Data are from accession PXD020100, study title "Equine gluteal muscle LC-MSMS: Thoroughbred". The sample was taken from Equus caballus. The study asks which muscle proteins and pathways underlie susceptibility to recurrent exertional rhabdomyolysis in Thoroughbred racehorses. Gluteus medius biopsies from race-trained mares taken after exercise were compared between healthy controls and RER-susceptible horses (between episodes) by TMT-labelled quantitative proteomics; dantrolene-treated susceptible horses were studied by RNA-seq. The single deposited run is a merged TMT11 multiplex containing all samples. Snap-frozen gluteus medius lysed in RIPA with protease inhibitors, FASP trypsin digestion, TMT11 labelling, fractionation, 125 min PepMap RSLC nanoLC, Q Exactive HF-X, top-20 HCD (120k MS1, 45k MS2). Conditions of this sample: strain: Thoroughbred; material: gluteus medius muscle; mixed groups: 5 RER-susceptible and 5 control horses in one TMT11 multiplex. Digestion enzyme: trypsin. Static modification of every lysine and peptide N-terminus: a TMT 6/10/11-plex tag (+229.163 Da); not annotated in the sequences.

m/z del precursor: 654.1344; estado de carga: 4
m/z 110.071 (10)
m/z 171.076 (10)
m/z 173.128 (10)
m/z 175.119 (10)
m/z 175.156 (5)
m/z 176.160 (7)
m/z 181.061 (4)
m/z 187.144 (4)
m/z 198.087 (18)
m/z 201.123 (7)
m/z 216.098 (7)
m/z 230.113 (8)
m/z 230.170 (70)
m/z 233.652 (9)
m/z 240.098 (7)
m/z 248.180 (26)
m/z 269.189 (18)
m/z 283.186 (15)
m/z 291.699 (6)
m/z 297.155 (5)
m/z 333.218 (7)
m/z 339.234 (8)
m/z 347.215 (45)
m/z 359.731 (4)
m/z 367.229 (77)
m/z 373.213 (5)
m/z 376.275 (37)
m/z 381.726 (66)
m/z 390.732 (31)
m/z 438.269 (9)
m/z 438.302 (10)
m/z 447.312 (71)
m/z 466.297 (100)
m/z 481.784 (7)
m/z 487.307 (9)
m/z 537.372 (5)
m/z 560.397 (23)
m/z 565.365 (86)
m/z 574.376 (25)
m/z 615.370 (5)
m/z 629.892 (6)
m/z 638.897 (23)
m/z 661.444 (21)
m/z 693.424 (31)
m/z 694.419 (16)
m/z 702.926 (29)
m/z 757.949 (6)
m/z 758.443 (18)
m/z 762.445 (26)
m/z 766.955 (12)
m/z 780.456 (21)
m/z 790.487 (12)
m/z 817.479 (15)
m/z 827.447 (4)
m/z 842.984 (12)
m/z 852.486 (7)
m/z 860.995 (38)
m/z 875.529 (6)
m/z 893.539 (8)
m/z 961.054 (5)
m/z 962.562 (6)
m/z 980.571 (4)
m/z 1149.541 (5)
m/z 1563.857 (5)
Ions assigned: 376.275: y1 | 447.312: y2 | 560.397: y3 | 661.444: y4 | 790.487: y5 | 574.376: y6++ | 638.897: y7++ | 702.926: y8++ | 766.955: y9++ | 817.479: y10++ | 860.995: y11++ | 961.054: y13++ | 367.229: b1 | 466.297: b2 | 233.652: b2++ | 565.365: b3 | 283.186: b3++ | 693.424: b4 | 347.215: b4++ | 780.456: b5 | 390.732: b5++ | 893.539: b6 | 980.571: b7 | 629.892: y7-H2O++ | 694.419: y8-NH3++ | 757.949: y9-H2O++ | 758.443: y9-NH3++ | 852.486: y11-NH3++ | 762.445: b5-H2O | 381.726: b5-H2O++ | 875.529: b6-H2O | 438.269: b6-H2O++ | 962.562: b7-H2O | 481.784: b7-H2O++ | 339.234: a1 | 438.302: a2 | 537.372: a3 | 173.128: int. SL-CO | 198.087: int. QS-H2O | 201.123: int. SL | 216.098: int. QS | 230.113: int. TQ | 487.307: int. EK | 615.370: int. QEK | 110.071: imm H | 230.170: tag ion
Peptide candidates:
1. HVVQSLSTQQEKETIAK [very strong]
Mods: only the fixed ones
Monoisotopic mass: 2612.5106 Da
Mass error: -0.8 ppm
Matched intensity: 88%
Bond coverage: 16 of 16
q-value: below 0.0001
Protein: ATP synthase subunit b (ATP5PB, A0A9L0TAR1)
Position in protein: 253-269
Protein's organism: Equus caballus